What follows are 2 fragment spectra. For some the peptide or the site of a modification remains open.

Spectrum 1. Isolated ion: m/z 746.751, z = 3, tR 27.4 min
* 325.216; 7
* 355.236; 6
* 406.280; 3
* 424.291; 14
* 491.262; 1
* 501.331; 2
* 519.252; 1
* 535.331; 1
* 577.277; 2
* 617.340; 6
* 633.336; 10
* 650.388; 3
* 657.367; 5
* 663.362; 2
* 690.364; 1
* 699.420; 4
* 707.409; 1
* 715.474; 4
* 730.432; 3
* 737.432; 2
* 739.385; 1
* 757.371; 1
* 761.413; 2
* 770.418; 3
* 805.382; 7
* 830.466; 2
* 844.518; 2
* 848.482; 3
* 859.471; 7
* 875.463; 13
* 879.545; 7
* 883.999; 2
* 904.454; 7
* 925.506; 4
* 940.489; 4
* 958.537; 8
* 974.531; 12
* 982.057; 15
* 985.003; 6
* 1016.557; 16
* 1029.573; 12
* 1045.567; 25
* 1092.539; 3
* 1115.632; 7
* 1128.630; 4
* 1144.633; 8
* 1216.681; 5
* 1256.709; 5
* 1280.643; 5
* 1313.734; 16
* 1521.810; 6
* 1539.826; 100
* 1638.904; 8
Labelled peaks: [(1539.826, "y13"), (1313.734, "y11"), (1016.557, "y8"), (982.057, "y17(2+)"), (424.291, "int PVKV"), (1638.904, "y14"), (1115.632, "y9"), (1521.810, "y13-H2O"), (355.236, "int IQI"), (657.367, "y11(2+)"), (1216.681, "y10"), (925.506, "b8"), (715.474, "y6"), (699.420, "b6"), (650.388, "int PVKVPE"), (770.418, "y13(2+)"), (844.518, "y7"), (883.999, "y15(2+)"), (761.413, "y13-H2O(2+)"), (501.331, "y4")]
Matches:
#1 FQPVKVPEPTVD[Carbamidomethyl]ETIQILK 80%
#2 FQPVKVPEPTVDE[Carbamidomethyl]TIQILK 10%
From protein: Chaperone protein ClpC1, chloroplastic (CLPC1, Q9FI56)

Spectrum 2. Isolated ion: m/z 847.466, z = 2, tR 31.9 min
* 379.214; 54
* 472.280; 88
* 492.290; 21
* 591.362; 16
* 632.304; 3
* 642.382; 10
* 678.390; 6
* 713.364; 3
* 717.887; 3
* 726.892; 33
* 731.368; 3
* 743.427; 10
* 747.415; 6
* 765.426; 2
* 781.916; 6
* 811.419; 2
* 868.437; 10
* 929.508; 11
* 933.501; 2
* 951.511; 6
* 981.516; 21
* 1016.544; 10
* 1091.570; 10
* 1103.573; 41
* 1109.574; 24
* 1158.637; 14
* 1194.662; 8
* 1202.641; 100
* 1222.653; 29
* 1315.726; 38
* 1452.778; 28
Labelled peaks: [(1202.641, "y11"), (472.280, "y4"), (379.214, "b3"), (1103.573, "y10"), (1315.726, "y12"), (726.892, "y13(2+)"), (1222.653, "b11"), (1452.778, "y13"), (1109.574, "b10"), (492.290, "b4"), (591.362, "b5"), (929.508, "y8"), (743.427, "y7"), (1016.544, "y9"), (642.382, "y6"), (1091.570, "b10-H2O"), (1194.662, "a11"), (781.916, "y14-H2O(2+)"), (747.415, "b7-H2O"), (678.390, "b6"), (951.511, "b8"), (717.887, "y13-H2O(2+)"), (765.426, "b7"), (933.501, "b8-H2O")]
Matches:
#1 IQHIVSSWTGIPVEK 99%
Backbone bonds with an ion: 10 of 14 | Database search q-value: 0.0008 | From protein: Chaperone protein ClpC1, chloroplastic (CLPC1, Q9FI56)

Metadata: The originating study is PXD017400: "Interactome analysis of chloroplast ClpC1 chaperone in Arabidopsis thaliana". The sample originates from Arabidopsis thaliana. Enzyme: trypsin. Data acquired on Q Exactive.